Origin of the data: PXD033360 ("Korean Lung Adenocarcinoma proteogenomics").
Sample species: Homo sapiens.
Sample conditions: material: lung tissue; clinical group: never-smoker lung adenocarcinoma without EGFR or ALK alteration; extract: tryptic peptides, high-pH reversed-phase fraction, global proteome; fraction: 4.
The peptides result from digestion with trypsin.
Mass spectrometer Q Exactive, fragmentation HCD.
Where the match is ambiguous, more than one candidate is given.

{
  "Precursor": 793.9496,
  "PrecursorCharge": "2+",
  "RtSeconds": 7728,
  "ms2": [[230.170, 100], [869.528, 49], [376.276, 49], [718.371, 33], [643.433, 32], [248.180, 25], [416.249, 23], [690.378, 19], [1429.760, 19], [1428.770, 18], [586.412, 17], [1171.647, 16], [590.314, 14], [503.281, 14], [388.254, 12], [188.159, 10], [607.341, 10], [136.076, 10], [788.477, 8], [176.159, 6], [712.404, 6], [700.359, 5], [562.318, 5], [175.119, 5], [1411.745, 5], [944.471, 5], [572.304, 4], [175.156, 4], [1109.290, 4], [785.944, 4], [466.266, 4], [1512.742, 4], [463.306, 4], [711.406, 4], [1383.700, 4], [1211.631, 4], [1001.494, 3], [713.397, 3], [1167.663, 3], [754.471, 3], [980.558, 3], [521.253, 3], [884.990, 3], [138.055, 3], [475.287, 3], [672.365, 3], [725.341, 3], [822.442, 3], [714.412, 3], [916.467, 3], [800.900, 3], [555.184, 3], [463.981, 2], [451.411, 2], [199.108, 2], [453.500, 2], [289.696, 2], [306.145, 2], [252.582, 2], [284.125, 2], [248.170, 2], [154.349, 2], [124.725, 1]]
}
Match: (tmt)-WSSQPEGPLK(tmt)
Probability correct: 0.99
Next best: none close
Modified residues: a TMT 6/10/11-plex tag on the N-terminus and a TMT 6/10/11-plex tag on K10
Molecular formula: C67[13C]8H117N15[15N]2O20
Calculated monoisotopic mass: 1585.8870 Da
Error: -1.5 ppm
Matched intensity: 67%
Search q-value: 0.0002
Protein match: Protein AHNAK2 (AHNAK2, Q8IVF2)
Protein positions: 5347-5356
Protein's organism: Homo sapiens
Observed mass: 1585.885 Da
Peak annotations:
230.17 → tag ion
284.13 → internal-PEG
376.28 → y1
388.25 → a1
416.25 → b1
475.29 → a2
503.28 → b2
562.32 → a3
572.30 → b3-H2O
586.41 → y3
590.31 → b3
643.43 → y4
690.38 → a4
700.36 → b4-H2O
718.37 → b4
754.47 → y5-H2O
869.53 → y6
916.47 → a6
944.47 → b6
980.56 → y7-NH3
1001.49 → b7
1171.65 → y9
1211.63 → b9